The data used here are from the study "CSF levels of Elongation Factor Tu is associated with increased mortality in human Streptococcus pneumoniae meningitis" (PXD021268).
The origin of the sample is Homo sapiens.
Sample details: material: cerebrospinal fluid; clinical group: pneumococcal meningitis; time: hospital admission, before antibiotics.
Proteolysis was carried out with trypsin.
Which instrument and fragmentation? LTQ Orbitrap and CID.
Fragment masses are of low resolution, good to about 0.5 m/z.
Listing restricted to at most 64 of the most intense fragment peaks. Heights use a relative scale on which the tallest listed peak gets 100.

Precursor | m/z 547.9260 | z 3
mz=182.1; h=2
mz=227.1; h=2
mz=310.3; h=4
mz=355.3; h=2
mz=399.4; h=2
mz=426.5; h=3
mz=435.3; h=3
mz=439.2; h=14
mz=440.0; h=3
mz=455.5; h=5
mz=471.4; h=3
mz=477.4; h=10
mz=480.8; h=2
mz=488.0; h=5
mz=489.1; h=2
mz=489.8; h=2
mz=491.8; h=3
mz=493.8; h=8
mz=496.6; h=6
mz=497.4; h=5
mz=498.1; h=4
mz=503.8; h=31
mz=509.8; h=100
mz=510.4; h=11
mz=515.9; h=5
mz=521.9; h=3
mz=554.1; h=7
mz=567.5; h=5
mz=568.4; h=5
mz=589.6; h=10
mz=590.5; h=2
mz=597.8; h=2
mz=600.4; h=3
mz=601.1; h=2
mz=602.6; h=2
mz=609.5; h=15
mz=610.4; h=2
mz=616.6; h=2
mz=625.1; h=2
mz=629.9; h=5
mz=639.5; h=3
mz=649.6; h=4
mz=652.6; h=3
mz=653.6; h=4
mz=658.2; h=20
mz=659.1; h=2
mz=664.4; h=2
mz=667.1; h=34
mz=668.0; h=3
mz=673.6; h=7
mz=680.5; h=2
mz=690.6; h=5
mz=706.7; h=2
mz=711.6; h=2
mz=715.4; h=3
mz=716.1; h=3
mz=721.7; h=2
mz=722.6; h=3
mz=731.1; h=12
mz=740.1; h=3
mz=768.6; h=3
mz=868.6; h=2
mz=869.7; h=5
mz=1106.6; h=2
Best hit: DPN[Deamidated]HFRPAGLPEKY
Assignment confidence: 90%
Other possibilities: nothing close
Modified residues: deamidation on N3
Formula: C75H108N20O22
Monoisotopic mass: 1640.7947 Da
Matched intensity: 56%
Cleavages seen: 8 of 13
Measured neutral mass: 1640.756 Da
Interpreted peaks:
509.8,y13^3+
667.1,b12^2+
503.8,y13-18^3+
658.2,y11^2+ or b12-18^2+
439.2,y3
731.1,b13^2+
589.6,y10^2+
477.4,y12^3+
515.9,y9^2+
715.4,y12^2+
182.1,y1
1106.6,b10